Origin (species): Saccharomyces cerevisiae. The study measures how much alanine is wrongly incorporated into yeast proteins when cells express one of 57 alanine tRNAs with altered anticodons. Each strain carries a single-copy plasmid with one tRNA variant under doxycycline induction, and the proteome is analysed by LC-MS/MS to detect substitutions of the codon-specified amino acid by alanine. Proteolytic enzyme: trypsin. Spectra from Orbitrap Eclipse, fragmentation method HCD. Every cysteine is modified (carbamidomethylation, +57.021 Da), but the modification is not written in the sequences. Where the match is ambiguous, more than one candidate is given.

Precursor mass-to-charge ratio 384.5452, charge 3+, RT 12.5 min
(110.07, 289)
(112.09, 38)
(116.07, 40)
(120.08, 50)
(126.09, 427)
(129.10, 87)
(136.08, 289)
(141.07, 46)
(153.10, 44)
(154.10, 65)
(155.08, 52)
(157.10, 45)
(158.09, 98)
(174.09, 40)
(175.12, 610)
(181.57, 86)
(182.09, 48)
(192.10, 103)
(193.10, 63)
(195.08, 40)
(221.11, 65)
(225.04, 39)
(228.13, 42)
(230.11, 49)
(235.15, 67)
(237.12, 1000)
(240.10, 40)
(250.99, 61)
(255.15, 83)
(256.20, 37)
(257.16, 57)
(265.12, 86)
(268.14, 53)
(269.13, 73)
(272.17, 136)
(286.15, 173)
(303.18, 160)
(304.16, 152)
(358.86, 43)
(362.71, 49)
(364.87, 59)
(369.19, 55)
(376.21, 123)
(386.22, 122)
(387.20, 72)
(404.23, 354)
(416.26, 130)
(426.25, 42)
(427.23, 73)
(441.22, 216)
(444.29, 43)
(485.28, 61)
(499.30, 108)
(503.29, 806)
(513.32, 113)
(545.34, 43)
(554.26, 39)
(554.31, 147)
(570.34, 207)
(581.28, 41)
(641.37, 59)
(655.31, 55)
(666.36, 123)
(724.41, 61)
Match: QEK[+42.0106]K[+42.0106]LHER (90%)
Calculated mass: 1150.6095 Da
Precursor error: +3.7 ppm
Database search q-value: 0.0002
Protein's organism: Saccharomyces cerevisiae
Precursor neutral mass: 1150.614 Da
Order not shown by the fragments: Q1-K3
Peak identities: 110.07 immonium H | 112.09 immonium R-NH3 | 126.09 immonium K(ac)-NH3 | 158.09 y1-NH3 | 175.12 y1 | 221.11 y3^2 | 230.11 a2 | 240.10 b2-H2O | 286.15 y2-H2O | 304.16 y2 | 362.71 y5^2 | 441.22 y3 | 554.31 y4 | 724.41 y5